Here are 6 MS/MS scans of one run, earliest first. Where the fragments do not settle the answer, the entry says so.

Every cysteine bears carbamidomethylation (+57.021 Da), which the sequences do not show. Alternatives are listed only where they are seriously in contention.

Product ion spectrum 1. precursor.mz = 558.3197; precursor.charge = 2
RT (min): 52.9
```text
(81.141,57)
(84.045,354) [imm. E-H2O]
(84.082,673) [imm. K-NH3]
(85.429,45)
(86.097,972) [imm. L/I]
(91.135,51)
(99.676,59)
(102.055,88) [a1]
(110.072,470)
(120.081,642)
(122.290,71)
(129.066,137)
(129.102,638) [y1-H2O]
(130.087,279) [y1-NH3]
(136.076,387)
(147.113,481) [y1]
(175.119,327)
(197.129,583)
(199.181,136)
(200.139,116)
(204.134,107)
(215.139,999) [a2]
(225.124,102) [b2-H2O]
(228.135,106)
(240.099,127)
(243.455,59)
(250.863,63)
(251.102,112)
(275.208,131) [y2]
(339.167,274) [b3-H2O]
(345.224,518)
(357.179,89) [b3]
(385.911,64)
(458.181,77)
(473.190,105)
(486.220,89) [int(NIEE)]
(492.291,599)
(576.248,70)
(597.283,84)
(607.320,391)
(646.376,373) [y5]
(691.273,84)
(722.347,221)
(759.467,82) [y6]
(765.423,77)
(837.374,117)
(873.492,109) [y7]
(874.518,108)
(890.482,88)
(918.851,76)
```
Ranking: {"ELNIEEIKK": "70%", "EINIEEIKK": "25%"}
Neutral mass: 1114.625 Da

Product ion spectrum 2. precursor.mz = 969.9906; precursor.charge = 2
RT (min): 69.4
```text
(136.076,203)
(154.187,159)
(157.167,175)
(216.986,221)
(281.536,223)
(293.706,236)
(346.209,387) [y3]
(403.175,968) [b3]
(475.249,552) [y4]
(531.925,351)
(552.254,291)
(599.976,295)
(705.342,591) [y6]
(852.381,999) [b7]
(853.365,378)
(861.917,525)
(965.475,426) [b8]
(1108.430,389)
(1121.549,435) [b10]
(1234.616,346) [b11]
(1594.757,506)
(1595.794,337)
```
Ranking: {"RMDNPTHLGVITEEQAK": "90%"}
Neutral mass: 1937.967 Da
Residues whose order the peaks leave open: R1-D3, N4-H7, G9-V10, T12-E13, Q15-K17

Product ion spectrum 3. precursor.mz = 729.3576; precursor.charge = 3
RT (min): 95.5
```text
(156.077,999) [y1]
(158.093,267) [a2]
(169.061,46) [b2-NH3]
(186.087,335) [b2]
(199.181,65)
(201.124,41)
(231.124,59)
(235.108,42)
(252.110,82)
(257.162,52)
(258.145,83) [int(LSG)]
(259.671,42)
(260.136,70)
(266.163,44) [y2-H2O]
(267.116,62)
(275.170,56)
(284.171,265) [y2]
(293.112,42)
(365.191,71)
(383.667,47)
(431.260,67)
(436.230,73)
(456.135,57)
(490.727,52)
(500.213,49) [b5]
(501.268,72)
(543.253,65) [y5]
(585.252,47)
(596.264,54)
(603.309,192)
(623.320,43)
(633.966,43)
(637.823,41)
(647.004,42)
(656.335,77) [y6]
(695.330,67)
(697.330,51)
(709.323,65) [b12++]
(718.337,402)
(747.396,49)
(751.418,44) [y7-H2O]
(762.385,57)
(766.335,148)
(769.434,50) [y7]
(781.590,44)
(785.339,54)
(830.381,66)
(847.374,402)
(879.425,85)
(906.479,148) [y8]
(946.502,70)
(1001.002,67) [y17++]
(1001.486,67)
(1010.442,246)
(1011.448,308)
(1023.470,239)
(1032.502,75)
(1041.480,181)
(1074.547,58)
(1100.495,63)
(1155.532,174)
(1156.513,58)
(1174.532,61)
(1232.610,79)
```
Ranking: {"NAGQEVM(ox)HLHFHILSGDKH": "90%"}
Neutral mass: 2185.051 Da
Residues whose order the peaks leave open: N1-A2, G3-E5, V6-F11, S15-D17
Apparently also in the isolation window: NHLACTSLGSMYEDGDGVQK, 3+, precursor 727.99. Ions: b2 at 252.110, y2 at 275.170, b3 at 365.191, y4 at 431.260, b4 at 436.230, b5 at 596.264, y6 at 603.309, y7 at 718.337, y9 at 1010.442, b10 at 1041.480

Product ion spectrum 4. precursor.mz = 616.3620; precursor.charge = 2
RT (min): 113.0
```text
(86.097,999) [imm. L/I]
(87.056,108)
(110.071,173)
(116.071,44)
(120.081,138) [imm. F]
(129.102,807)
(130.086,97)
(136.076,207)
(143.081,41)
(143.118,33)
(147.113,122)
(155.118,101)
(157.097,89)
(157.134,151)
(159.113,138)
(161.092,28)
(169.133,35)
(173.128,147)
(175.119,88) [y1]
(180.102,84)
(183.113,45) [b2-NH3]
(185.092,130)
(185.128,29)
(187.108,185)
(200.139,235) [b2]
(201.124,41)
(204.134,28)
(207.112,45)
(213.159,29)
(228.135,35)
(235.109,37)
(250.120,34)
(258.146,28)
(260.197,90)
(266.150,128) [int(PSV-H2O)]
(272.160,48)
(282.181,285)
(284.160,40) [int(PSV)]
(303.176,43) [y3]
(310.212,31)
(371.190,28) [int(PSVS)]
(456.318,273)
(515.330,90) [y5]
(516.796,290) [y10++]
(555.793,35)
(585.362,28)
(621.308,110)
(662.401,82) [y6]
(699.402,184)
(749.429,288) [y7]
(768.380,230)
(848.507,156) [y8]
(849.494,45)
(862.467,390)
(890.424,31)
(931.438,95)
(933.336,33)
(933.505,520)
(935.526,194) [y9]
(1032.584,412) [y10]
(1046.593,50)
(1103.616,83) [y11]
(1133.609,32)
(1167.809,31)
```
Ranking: {"KAPSVSFVLGAR": "99%"}
Neutral mass: 1230.709 Da
Residues whose order the peaks leave open: V8-L9, G10-A11

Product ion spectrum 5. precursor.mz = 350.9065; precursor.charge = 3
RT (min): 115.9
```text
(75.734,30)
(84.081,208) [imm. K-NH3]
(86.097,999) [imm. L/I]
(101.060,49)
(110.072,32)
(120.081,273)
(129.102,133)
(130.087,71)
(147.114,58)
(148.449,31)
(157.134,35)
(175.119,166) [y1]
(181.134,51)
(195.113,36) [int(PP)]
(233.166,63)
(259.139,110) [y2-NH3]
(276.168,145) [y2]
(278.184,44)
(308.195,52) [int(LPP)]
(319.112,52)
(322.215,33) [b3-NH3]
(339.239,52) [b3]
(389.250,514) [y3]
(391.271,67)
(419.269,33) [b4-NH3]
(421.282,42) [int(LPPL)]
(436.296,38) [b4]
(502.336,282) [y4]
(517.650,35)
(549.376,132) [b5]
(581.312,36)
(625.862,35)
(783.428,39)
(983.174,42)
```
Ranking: {"KLPPLILTR": "99%"}
Neutral mass: 1049.698 Da
Residues whose order the peaks leave open: K1-P3

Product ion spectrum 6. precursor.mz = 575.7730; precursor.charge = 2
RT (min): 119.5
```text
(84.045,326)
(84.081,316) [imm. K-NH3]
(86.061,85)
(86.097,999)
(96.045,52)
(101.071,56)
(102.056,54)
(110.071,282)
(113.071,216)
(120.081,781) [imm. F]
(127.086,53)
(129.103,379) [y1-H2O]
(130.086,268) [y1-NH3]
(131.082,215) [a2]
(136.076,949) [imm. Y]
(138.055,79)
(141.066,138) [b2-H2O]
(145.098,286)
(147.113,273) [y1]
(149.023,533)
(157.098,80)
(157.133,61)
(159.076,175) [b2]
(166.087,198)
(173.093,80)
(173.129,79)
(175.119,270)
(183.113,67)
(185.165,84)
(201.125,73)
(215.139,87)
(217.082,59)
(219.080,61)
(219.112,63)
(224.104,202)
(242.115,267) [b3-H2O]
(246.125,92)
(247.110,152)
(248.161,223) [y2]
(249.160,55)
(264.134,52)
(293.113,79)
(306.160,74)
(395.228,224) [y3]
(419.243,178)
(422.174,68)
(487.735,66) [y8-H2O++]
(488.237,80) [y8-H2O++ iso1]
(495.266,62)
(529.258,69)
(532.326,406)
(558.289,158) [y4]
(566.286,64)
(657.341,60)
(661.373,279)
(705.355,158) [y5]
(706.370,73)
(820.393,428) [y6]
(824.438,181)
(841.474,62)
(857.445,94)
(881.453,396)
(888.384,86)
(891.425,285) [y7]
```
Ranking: {"GTTADFYFTK": "99%"}
Neutral mass: 1149.531 Da
Residues whose order the peaks leave open: G1-T2

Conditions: Sample conditions: organism: Helicobacter pylori. The proteins underwent trypsin digestion.